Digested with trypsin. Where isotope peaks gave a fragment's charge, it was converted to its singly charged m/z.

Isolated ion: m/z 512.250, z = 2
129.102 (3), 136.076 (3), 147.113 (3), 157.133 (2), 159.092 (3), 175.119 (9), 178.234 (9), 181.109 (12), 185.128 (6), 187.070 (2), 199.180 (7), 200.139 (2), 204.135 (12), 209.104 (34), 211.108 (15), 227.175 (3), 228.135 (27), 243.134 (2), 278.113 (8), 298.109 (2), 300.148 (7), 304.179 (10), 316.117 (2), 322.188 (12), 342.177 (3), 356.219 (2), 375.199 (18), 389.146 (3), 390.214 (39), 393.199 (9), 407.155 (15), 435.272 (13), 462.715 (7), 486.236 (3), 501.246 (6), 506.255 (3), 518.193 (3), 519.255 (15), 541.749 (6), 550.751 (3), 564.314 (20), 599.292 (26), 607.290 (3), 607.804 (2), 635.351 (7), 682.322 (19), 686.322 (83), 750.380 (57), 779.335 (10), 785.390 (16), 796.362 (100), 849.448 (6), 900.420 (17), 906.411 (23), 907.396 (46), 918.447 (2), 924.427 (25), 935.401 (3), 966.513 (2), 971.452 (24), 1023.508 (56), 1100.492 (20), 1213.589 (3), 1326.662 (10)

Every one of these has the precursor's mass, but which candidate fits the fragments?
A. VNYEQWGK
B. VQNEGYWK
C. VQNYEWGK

Answer: C, VQNYEWGK. The number of matched b and y ions is 5 for A, 7 for B and 10 for C.

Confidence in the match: 0.99
Peak identities:
ion	m/z
y1-H2O	129.102
Y immonium	136.076
y1	147.113
W immonium	159.092
a2	200.139
y2	204.135
b2-NH3	211.108
b2	228.135
b3	342.177
int(NYE-H2O)	389.146
y3	390.214
int(NYE)	407.155
y7++	462.715
y4-H2O	501.246
y4	519.255
y5	682.322
y6-NH3	779.335
y6	796.362
y7-H2O	906.411
y7-NH3	907.396
y7	924.427